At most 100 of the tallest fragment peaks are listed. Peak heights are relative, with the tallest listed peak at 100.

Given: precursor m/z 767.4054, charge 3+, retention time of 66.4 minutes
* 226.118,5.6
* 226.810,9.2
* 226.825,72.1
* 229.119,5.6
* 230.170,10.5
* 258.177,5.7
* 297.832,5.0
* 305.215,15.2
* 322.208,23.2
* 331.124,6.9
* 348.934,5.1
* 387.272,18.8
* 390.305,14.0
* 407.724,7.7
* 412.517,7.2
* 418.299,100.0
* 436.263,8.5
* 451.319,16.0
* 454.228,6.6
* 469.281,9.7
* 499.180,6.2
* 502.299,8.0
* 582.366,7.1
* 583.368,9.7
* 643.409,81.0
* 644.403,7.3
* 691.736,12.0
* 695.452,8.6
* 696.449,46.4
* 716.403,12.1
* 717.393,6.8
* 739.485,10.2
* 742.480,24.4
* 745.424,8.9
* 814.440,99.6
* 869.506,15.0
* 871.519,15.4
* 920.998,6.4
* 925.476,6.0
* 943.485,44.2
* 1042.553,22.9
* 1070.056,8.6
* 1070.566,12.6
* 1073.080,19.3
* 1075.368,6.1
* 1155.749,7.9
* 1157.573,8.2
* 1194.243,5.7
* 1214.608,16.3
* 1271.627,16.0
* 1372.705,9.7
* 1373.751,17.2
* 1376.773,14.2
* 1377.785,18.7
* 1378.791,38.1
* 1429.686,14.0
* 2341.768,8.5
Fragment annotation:
* 226.118 = int PQ
* 229.119 = int VE
* 305.215 = tag ion
* 331.124 = int SQD
* 387.272 = y3
* 390.305 = a1
* 407.724 = y7²⁺
* 418.299 = b1
* 454.228 = int PQVE
* 502.299 = y4
* 643.409 = b3
* 717.393 = y6
* 742.480 = b4
* 814.440 = y7
* 871.519 = b5
* 925.476 = y8-H2O
* 943.485 = y8
* 1042.553 = y9
* 1157.573 = y10
* 1214.608 = y11
* 1271.627 = y12
* 1429.686 = y14
Top hit: (+304.21)-LPQVEGTGGDVQ(+0.98)PSQDLVR
Estimated confidence: 0.99
Modifications: a TMTpro tag on the N-terminus and deamidation on Q12
Molecular formula: C92[13C]7H163N25[15N]2O35
Calculated monoisotopic mass: 2299.1980 Da
Bond coverage: 13 of 18
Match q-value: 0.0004
Order not fixed by the main ion series: P2-Q3, G6-T7, S14-Q15, L17-R19

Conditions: Proteolysis was carried out with trypsin. Spectra from Orbitrap Fusion Lumos.